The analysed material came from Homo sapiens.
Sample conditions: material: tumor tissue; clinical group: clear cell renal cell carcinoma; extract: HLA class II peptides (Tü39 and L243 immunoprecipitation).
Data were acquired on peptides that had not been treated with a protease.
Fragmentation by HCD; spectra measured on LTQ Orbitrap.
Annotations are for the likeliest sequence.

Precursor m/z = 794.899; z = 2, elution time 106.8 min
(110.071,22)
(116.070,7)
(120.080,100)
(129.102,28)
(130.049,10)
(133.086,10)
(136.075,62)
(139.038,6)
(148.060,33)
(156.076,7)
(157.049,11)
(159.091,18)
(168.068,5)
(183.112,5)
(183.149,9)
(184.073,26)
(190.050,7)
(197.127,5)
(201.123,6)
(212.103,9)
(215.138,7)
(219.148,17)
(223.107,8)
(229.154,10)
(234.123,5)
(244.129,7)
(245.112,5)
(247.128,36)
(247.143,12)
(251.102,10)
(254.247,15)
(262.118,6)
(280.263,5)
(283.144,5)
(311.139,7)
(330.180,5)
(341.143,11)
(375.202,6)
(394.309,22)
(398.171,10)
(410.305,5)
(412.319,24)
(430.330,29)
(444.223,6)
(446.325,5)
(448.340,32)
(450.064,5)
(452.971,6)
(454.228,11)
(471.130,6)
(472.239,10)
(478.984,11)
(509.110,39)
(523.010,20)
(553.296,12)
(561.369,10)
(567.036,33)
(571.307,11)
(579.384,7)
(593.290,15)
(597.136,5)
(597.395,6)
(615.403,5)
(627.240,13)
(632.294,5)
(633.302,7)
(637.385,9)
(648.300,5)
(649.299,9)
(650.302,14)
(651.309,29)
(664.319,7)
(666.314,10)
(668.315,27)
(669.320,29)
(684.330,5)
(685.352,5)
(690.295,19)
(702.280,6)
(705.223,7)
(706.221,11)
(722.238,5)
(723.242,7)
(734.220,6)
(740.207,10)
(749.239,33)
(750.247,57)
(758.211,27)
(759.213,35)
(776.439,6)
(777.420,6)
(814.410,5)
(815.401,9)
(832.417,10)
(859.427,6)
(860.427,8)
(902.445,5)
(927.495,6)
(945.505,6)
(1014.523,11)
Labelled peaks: 120.080 -> immonium F, 130.049 -> y1-H2O, 136.075 -> immonium Y, 148.060 -> y1, 212.103 -> b3-H2O, 247.128 -> y2, 341.143 -> b4-H2O, 375.202 -> internal-NFL, 398.171 -> internal-SYF, 454.228 -> b5-H2O, 472.239 -> b5, 553.296 -> b6-H2O, 571.307 -> b6, 685.352 -> b7, 814.410 -> b8-H2O, 832.417 -> b8, 927.495 -> b9-H2O, 945.505 -> b9, 1014.523 -> b10-H2O
Shortlist:
1. AGTELVNFLSYFVE	99%
Modified residues: none; Chemical formula: C75H109N15O23; Calculated monoisotopic mass: 1587.7821 Da; Explained intensity: 26%; Backbone bonds with an ion: 7 of 13; From protein: Apolipoprotein A-II (APOA2, P02652); Location: 79-92; Precursor neutral mass: 1587.783 Da; Residues the ladder does not order: A1-L5, S10-F12